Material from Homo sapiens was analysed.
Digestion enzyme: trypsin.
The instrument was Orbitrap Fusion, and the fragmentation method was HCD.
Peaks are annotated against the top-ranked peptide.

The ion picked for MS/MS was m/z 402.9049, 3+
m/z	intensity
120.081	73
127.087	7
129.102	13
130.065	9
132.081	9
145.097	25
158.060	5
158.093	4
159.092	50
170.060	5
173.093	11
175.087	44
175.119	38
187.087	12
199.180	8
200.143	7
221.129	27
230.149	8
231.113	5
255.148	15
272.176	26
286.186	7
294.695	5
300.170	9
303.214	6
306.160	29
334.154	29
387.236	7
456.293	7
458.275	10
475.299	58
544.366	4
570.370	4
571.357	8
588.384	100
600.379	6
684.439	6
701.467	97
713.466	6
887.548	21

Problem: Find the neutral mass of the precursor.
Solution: Take the m/z, subtract 1.00728, multiply what remains by 3, and you get 1205.693 Da.

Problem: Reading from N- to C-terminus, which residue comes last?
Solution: It is arginine (R).

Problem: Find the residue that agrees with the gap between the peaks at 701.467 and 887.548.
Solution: The separation is 186.081, consistent with tryptophan (W) at residue mass 186.079.

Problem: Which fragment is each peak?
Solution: 175.119 (y1) | 303.214 (y2) | 475.299 (y4) | 588.384 (y5) | 294.695 (y5²⁺) | 701.467 (y6) | 887.548 (y7) | 173.093 (b2) | 158.093 (y1-NH3) | 286.186 (y2-NH3) | 387.236 (y3-NH3) | 458.275 (y4-NH3) | 570.370 (y5-H2O) | 571.357 (y5-NH3) | 684.439 (y6-NH3) | 145.097 (a2) | 230.149 (internal TK) | 272.176 (internal WL-CO) | 300.170 (internal WL) | 306.160 (internal FW-CO) | 334.154 (internal FW) | 120.081 (Imm-F) | 159.092 (Imm-W)

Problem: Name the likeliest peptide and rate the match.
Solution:
  ATFWLLATKR: 99%

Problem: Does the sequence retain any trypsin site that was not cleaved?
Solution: 1 left uncut: after K9.

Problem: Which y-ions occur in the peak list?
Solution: y1, y2, y4, y5, y6 and y7.

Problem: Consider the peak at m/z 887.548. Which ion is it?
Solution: That peak, m/z 887.548, is y7: the last 7 residues (WLLATKR), charge 1+.

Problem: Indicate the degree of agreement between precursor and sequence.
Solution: That is an error of +0.7 ppm, since the calculated m/z is 402.9046.